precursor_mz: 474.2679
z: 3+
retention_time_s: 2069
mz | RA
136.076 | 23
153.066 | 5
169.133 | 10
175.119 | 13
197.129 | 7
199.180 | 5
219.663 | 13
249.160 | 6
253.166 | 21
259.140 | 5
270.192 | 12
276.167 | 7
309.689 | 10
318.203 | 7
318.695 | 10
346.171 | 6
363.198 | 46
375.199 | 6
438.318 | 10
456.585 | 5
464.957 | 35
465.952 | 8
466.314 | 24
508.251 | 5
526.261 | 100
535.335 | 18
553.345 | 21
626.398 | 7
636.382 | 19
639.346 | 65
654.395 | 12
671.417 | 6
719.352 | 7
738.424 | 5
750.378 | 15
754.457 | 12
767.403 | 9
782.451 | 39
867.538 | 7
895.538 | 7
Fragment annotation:
* 136.076 = immonium Y
* 169.133 = PV-28 internal
* 175.119 = y1
* 197.129 = PV internal
* 253.166 = b2-17
* 259.140 = y2-17
* 270.192 = b2
* 276.167 = y2
* 318.695 = b6-18^2+
* 346.171 = y3-17
* 363.198 = y3
* 375.199 = y6-18^2+
* 438.318 = a4
* 466.314 = b4
* 508.251 = y4-18
* 526.261 = y4
* 535.335 = b5-18
* 553.345 = b5
* 626.398 = a6
* 636.382 = b6-18
* 639.346 = y5
* 654.395 = b6
* 750.378 = y6-17
* 754.457 = a7
* 767.403 = y6
* 782.451 = b7
* 867.538 = a8
* 895.538 = b8
Interpretation: LRPVSTQLYSTR
Probability correct: 0.99
Elemental formula: C62H105N19O19; Calculated mass: 1419.7834 Da; Bond coverage: 9 of 11; Organism: Homo sapiens; Residues whose order the peaks leave open: L1-R2, P3-V4

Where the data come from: Taxonomy: Homo sapiens. For digestion, trypsin was used. Fragmentation technique: HCD.